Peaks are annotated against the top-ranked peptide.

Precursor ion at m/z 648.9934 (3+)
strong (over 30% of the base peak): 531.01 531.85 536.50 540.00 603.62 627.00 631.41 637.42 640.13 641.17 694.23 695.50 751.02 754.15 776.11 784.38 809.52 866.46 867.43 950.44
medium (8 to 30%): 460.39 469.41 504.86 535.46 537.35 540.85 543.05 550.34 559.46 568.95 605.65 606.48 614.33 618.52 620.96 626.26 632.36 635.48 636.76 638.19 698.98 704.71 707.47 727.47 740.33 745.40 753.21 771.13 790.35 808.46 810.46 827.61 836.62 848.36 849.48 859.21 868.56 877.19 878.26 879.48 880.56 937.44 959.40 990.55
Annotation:
ion	m/z
y4	550.34
y5 +S	637.42
y6 +G	694.23
y7 +D	809.52
y8 +G	866.46
y9 +A	937.44
y9(2+)	469.41
y14(2+)	751.02
b6	695.50
b9(2+) +LSI	504.86
b11(2+) +AG	568.95
b16(2+)	836.62
b12(2+) or y12(2+)	626.26
b7 or y15(2+)	808.46
y7 isotope	810.46
y8 isotope	867.43
Possible identities:
#1 EEADHLLSIAGDGSYLVR: firm, 99%
Theoretical neutral mass: 1943.9589 Da | Mass error: -0.3 ppm | Share of listed intensity explained: 30% | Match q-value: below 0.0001 | Taxon: Magallana gigas | Stretches of unproven order: E1-D4, H5-L6, L7-I9, Y15-L16, V17-R18

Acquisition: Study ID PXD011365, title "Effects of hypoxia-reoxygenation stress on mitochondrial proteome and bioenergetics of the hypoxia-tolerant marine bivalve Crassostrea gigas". Taxonomy: Magallana gigas. Experimental condition: material: gill mitochondria; extract: phosphoprotein-enriched mitochondrial proteins. Digested with trypsin. Fragment m/z values are accurate only to about 0.5.